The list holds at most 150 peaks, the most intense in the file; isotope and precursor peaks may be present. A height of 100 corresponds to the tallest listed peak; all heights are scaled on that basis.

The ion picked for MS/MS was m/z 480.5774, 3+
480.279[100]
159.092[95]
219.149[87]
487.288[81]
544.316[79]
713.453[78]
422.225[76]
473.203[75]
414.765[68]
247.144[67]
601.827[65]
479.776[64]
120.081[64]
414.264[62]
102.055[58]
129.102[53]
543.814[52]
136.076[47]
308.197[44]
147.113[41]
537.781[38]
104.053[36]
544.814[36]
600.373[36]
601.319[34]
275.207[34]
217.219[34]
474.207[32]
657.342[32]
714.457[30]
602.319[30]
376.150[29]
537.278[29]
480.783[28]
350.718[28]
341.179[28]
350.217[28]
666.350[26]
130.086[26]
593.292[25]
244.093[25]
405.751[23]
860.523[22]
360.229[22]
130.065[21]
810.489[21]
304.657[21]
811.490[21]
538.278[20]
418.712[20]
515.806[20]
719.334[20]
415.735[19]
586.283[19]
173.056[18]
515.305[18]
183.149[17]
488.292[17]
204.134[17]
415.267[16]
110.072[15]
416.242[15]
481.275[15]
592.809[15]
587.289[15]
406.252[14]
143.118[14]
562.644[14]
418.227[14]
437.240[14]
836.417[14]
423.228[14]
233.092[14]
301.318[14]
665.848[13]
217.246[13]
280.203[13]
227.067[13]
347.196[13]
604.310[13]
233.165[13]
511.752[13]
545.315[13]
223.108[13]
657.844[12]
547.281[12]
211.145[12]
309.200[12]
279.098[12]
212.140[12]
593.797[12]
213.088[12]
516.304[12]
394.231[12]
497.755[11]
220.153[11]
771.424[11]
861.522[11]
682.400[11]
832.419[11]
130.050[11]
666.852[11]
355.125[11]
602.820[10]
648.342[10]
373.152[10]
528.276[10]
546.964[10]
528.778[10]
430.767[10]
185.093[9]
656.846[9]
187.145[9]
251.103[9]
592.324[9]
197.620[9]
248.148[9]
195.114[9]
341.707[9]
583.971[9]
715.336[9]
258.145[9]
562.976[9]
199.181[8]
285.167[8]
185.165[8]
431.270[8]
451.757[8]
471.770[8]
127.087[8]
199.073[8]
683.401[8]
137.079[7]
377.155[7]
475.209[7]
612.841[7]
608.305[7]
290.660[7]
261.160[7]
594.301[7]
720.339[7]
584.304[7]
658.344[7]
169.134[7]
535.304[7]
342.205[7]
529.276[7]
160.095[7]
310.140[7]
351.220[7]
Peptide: RQHWLDWAAEK - 99%
PTMs: none
Molecular formula: C66H94N20O17
Monoisotopic mass: 1438.7106 Da
Error: -0.1 ppm
Backbone bonds with an ion: 8 of 10
Protein: Solute carrier family 15 member 2 (Slc15a2, Q9ES07)
Observed mass: 1438.710 Da
Ion assignments: y1 at 147.113, y3 at 347.196, y4 at 418.227, y5 at 604.310, y6 at 719.334, y7 at 832.419, b2 at 285.167, b3 at 422.225, b4 at 608.305, b4²⁺ at 304.657, b6 at 836.417, b6²⁺ at 418.712, b7²⁺ at 511.752, y1-H2O at 129.102, y1-NH3 at 130.086, y2-H2O at 258.145, a3 at 394.231, E immonium at 102.055, H immonium at 110.072, W immonium at 159.092, W immonium+i at 160.095, b3+i at 423.228, y6+i at 720.339
Probably mixed in: VFLLPDKK, charge 2, m/z 480.30; its peaks: b2 at 247.144, y2 at 275.207, b3 at 360.229, y4 at 487.288, y5 at 600.373, y6 at 713.453, y7 at 860.523

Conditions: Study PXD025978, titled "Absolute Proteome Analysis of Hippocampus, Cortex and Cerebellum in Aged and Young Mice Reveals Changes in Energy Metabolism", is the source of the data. Sample origin: Mus musculus. Sample conditions: strain: C57BL/10J; extract: SDS lysate, MED FASP LysC and trypsin digest. Enzyme used for proteolysis: trypsin. Measured on Q Exactive HF (HCD).